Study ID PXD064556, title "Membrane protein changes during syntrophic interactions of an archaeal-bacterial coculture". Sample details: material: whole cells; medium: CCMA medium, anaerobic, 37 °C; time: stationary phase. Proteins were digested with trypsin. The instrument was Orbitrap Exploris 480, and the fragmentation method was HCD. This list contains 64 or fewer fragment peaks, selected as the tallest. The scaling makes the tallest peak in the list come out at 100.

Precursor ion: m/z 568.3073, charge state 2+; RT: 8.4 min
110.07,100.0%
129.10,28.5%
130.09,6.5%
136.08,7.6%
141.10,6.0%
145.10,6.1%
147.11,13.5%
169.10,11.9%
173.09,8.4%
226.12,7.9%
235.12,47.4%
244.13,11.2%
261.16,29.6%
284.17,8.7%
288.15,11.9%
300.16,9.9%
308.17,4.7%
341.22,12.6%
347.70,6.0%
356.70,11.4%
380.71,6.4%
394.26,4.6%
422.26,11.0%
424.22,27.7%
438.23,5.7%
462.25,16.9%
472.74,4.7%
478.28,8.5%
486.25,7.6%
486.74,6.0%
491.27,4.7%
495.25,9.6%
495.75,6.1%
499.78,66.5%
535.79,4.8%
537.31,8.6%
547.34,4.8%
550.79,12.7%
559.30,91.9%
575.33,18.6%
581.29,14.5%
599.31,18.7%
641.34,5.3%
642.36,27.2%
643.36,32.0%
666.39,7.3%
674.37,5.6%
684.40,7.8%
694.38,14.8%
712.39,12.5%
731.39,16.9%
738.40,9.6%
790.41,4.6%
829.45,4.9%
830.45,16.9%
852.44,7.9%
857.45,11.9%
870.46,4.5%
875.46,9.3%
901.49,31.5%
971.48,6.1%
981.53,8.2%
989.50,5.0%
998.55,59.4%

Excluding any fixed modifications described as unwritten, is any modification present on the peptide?
No, nothing to report.

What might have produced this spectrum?
HPAVGHIYNK 99%

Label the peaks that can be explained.
Imm-H	110.07
y1-H2O	129.10
y1-NH3	130.09
Imm-Y	136.08
int(PA-CO)	141.10
y1	147.11
int(PA)	169.10
b2	235.12
y2-NH3	244.13
y2	261.16
b3-H2O	288.15
b6 2+	300.16
int(GHI)	308.17
b7-H2O 2+	347.70
b7 2+	356.70
y3	424.22
b8 2+	438.23
b5	462.25
b9-H2O 2+	486.25
b9-NH3 2+	486.74
y9-NH3 2+	491.27
b9 2+	495.25
y9 2+	499.78
y4	537.31
p-H2O 2+	559.30
int(PAVGHI)	575.33
b6-H2O	581.29
b6	599.31
y5	674.37
a7	684.40
b7-H2O	694.38
b7	712.39
y6	731.39
y7	830.45
b8-H2O	857.45
b8	875.46
y8	901.49
b9-H2O	971.48
b9	989.50
y9	998.55

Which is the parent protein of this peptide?
HMGL-like domain protein (DVU_0398, Q72F17, Nitratidesulfovibrio vulgaris), residues 411 to 420.

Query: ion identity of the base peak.
The ion Imm-H accounts for m/z 110.07: the immonium ion of histidine.

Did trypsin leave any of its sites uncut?
Zero missed sites.